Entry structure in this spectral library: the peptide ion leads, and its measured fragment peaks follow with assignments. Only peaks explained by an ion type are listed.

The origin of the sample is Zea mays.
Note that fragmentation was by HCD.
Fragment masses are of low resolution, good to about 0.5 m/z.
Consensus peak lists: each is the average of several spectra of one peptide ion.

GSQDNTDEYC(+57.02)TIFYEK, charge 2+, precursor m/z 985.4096
145.03: 928 = b(2)
147.16: 2487 = y(1)
255.13: 1060 = b(3)-18
258.21: 2397 = y(2)-18
276.22: 2393 = y(2)
388.24: 1653 = b(4)
439.30: 7598 = y(3)
440.23: 1500 = y(3) 13C
568.33: 1328 = y(4)-18
585.39: 966 = b(6)-18
586.38: 10000 = y(4)
587.35: 1959 = y(4) 13C
603.20: 1084 = b(6)
682.46: 1296 = y(5)-17
699.44: 2881 = y(5)
701.41: 1332 = b(7)-17
800.52: 2356 = y(6)
801.56: 1377 = y(6) 13C
960.50: 5283 = y(7)
961.66: 1199 = y(7) 13C
1123.57: 3682 = y(8)
1124.59: 2349 = y(8) 13C
1252.65: 2578 = y(9)
1253.58: 929 = y(9) 13C
1367.66: 4121 = y(10)
1368.78: 1459 = y(10) 13C
1468.69: 2355 = y(11)
1469.77: 1335 = y(11) 13C
1697.79: 1294 = y(13)
Probability correct: 99%

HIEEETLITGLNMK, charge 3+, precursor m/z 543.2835
130.18: 329 = y(1)-17
147.17: 790 = y(1)
223.21: 1685 = a(2)
251.15: 2089 = b(2)
278.21: 1182 = y(2)
352.24: 359 = a(3)
362.21: 988 = b(3)-18
370.25: 426 = b(6)^2+
375.21: 901 = y(3)-17
380.30: 750 = b(3)
392.26: 1726 = y(3)
505.31: 997 = y(4)
509.34: 1304 = b(4)
510.25: 321 = b(4) 13C
533.86: 355 = b(9)^2+
562.38: 4612 = y(5)
563.39: 755 = y(5) 13C
638.38: 2333 = b(5)
639.34: 428 = b(5) 13C
645.46: 350 = y(6)-18
646.39: 379 = y(6)-17
663.44: 10000 = y(6)
664.41: 1733 = y(6) 13C
721.40: 6377 = b(6)-18
722.38: 1406 = b(6)-18 13C
739.41: 4568 = b(6)
740.39: 1068 = b(6) 13C
758.53: 580 = y(7)-18
776.50: 3835 = y(7)
777.50: 945 = y(7) 13C
824.52: 934 = a(7)
834.51: 2773 = b(7)-18
835.50: 670 = b(7)-18 13C
852.50: 3831 = b(7)
853.51: 851 = b(7) 13C
889.59: 472 = y(8)
965.61: 356 = b(8)
Probability correct: 99%

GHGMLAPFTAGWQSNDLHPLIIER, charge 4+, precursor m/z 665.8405
159.11: 3403 = immonium W
175.15: 1565 = y(1)
195.17: 1018 = b(2)
383.31: 1261 = b(4)
417.30: 1586 = y(3)
439.40: 1214 = y(7)^2+
496.31: 1663 = b(5)
530.43: 1177 = y(4)
539.41: 1317 = a(6)
549.40: 848 = b(6)-18
567.34: 7808 = b(6)
568.36: 2189 = b(6) 13C
610.49: 970 = y(10)^2+
643.52: 817 = y(5)
654.11: 2944 = y(11)^2+
712.48: 894 = b(14)-18^2+
718.12: 1636 = y(12)^2+
740.60: 10000 = y(6)
741.55: 4080 = y(6) 13C
810.88: 906 = y(13)^2+
839.77: 3394 = y(14)^2+
877.59: 3416 = y(7)
878.63: 1236 = y(7) 13C
894.56: 948 = b(9)-18
983.59: 865 = b(10)
990.73: 1458 = y(8)
991.87: 823 = y(8) 13C
1040.60: 1233 = b(11)
1105.75: 881 = y(9)
1306.80: 1218 = y(11)
1307.83: 934 = y(11) 13C
Probability correct: 99%

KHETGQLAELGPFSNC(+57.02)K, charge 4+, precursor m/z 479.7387
147.16: 8126 = y(1)
266.21: 2822 = b(2)
307.21: 4096 = y(2)
341.25: 2215 = b(6)^2+
397.83: 3299 = b(7)^2+
421.30: 3312 = y(3)
433.24: 3214 = b(8)^2+
461.63: 3882 = y(8)^2+
508.32: 8762 = y(4)
509.25: 2937 = y(4) 13C
517.29: 2512 = y(9)-18^2+
631.39: 3222 = b(12)^2+
655.39: 10000 = y(5)
656.45: 3490 = y(5) 13C
681.45: 3099 = b(6)
752.45: 5126 = y(6)
Probability correct: 99%